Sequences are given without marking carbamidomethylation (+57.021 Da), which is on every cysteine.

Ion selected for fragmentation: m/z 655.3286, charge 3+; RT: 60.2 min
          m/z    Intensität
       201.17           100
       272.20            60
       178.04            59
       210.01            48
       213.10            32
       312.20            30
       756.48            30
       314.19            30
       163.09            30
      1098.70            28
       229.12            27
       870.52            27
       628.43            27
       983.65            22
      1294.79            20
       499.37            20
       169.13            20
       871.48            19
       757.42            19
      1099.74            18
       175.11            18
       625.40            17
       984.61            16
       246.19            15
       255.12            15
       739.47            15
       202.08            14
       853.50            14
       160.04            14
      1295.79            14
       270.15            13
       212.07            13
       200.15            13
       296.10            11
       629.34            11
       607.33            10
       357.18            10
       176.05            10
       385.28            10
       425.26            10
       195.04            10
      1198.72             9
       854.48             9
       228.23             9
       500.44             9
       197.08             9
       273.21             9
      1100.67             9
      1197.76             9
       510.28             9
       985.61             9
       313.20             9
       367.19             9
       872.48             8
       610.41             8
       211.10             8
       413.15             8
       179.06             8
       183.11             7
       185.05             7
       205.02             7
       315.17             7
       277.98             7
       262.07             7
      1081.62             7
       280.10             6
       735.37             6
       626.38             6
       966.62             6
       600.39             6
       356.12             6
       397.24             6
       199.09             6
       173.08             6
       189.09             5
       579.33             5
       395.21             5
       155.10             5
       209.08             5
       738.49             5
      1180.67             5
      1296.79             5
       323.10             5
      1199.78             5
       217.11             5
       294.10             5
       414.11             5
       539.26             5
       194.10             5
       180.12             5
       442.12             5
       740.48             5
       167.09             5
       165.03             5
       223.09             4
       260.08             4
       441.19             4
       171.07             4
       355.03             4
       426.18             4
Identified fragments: y1 at 175.11 | a2 at 201.17 | b2 at 229.12 | y2 at 272.20 | b3 at 357.18 | y3 at 385.28 | y4 at 499.37 | y5-H2O at 610.41 | y5 at 628.43 | y5 13C at 629.34 | y6-H2O at 738.49 | y6-NH3 or a7 at 739.47 | y6 at 756.48 | y6 13C at 757.42 | y7-NH3 at 853.50 | y7-NH3 13C at 854.48 | y7 at 870.52 | y7 13C at 871.48 | y8-NH3 at 966.62 | y8 at 983.65 | y8 13C at 984.61 | y9-NH3 at 1081.62 | y9 at 1098.70 | y9 13C at 1099.74 | y10 at 1197.76 | y11 at 1294.79 | y11 13C at 1295.79
Rank 1: N[+0.9840]LQPDTPVDINQENIPR (possible, 50%); alternatively NLQ[+0.9840]PDTPVDINQENIPR (unlikely, 20%); alternatively NLQPDTPVDIN[+0.9840]QENIPR (unlikely, 15%); alternatively NLQPDTPVDINQ[+0.9840]ENIPR (unlikely, 5%)
The doubt is over which residue is modified.
Measured neutral mass: 1962.964 Da

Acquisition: Proteins were cut into peptides with trypsin. Precursor fragmentation: HCD. MS2 resolution: low (0.5 m/z tolerance).